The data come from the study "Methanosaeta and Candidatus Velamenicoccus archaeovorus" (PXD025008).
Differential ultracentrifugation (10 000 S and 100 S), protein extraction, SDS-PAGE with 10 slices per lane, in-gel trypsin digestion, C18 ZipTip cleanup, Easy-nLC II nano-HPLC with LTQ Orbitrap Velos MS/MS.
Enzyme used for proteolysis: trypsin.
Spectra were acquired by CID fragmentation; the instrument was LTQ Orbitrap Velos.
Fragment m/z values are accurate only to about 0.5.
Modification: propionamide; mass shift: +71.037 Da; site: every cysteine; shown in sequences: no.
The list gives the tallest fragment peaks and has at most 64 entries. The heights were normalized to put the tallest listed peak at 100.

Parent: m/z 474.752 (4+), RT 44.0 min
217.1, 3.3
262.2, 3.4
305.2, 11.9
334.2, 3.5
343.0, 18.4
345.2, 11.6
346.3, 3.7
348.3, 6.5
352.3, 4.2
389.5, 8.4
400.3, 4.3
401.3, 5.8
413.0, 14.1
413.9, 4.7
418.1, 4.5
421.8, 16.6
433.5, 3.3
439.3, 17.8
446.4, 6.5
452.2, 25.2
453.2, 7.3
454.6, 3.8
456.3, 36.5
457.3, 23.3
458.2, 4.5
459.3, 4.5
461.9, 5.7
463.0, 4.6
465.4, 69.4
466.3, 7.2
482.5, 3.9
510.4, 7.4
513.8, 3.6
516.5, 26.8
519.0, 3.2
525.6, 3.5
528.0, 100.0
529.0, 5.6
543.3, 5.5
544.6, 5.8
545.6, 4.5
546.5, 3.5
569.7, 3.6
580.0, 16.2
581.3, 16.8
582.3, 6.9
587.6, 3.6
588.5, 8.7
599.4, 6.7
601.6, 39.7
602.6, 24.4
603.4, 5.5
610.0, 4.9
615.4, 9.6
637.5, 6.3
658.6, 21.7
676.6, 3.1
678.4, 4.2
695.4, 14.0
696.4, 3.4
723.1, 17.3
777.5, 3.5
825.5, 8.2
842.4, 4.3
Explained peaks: {"528.0": "y9²⁺ or b9²⁺", "601.6": "b10²⁺", "452.2": "y4", "658.6": "b11²⁺", "439.3": "b11³⁺", "723.1": "b12²⁺", "581.3": "y5", "421.8": "b7²⁺ or y7²⁺", "695.4": "y6", "305.2": "y3", "825.5": "b7-NH3 or y7-NH3", "599.4": "b5", "696.4": "y6 M+1"}
Assignment: IREAEKDVIFNEFSAK
Assignment confidence: 99%
Chemical formula: C85H134N22O27; Calculated mass: 1894.9789 Da; Bonds covered: 5 of 15; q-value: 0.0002; Observed mass: 1894.979 Da; Stretches of unproven order: I1-E5, K6-F10, S14-K16